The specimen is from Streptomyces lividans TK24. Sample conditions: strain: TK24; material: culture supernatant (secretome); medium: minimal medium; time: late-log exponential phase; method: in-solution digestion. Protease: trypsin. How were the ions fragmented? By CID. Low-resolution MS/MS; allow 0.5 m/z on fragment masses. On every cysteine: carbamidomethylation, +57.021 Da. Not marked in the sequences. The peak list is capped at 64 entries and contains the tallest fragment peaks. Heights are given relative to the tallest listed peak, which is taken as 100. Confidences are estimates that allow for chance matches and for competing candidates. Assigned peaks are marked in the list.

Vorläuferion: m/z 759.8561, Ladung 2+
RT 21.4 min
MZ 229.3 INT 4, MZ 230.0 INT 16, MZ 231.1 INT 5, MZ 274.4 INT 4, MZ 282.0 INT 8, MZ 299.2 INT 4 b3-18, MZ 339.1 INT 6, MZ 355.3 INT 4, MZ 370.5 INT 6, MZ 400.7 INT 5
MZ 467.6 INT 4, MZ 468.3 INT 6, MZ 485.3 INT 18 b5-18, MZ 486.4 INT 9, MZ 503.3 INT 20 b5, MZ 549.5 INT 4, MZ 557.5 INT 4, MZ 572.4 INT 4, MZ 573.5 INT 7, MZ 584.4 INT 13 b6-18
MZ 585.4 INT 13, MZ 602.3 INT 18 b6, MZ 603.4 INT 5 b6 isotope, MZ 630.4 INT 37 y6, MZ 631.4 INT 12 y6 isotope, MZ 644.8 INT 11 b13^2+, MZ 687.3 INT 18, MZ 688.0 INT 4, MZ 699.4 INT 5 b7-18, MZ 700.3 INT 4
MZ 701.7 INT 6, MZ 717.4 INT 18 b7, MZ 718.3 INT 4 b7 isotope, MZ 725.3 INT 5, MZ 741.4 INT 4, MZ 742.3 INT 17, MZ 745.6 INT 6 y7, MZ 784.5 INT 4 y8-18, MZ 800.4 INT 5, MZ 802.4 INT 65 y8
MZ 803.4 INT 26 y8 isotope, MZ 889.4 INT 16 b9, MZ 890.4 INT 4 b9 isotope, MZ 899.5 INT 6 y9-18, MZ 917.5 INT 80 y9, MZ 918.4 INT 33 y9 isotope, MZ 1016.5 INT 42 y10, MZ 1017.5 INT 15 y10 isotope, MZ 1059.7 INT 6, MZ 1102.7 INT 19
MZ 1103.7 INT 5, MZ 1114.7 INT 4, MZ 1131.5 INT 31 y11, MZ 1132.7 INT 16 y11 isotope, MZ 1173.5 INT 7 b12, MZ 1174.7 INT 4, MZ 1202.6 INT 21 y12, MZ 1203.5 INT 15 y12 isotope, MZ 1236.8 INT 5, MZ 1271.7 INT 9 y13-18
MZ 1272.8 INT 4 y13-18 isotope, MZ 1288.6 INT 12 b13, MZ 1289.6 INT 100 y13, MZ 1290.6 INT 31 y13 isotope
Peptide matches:
  TQSADVDGDGRADLV [99%]
Chemical formula: C60H99N19O27
Theoretical neutral mass: 1517.6958 Da
Error: +1.2 ppm
Share of listed intensity explained: 77%
Cleavage: one end was not made by the enzyme
Order not shown by the fragments: T1-Q2, G10-A12, L14-V15